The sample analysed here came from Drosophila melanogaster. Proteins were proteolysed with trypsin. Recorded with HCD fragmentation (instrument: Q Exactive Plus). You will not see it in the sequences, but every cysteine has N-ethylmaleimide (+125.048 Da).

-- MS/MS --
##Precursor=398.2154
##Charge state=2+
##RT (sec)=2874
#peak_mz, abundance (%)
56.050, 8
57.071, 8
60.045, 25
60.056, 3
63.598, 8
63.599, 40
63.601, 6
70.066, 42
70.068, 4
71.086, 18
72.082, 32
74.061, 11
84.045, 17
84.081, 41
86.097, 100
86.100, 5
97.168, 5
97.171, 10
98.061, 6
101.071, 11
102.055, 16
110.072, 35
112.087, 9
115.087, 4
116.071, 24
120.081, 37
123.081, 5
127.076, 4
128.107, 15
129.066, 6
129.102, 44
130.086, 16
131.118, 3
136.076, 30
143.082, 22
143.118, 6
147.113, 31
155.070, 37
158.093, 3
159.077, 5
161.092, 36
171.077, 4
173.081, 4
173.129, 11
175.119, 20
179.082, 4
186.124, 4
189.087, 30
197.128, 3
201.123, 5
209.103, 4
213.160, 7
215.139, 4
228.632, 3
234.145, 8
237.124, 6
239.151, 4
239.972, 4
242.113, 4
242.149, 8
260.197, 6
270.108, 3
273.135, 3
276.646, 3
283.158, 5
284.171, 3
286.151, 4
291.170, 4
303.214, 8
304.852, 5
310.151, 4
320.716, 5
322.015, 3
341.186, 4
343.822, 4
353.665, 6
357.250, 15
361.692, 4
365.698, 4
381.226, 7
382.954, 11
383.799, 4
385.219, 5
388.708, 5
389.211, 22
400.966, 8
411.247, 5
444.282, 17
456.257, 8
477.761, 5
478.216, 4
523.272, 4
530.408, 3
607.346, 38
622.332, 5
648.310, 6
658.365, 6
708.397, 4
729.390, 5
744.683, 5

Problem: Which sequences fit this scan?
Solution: STYSPIK
Estimated confidence: 99%
Not ruled out: none

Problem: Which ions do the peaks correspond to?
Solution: 147.113 y(1), 260.197 y(2), 357.250 y(3), 444.282 y(4), 607.346 y(5), 708.397 y(6), 189.087 b(2), 129.102 y(1)-H2O, 130.086 y(1)-NH3, 171.077 b(2)-H2O, 60.045 a(1), 161.092 a(2), 389.211 parent-H2O²⁺, 70.066 P immonium, 74.061 T immonium, 84.081 K-NH3 immonium, 86.097 L/I immonium, 136.076 Y immonium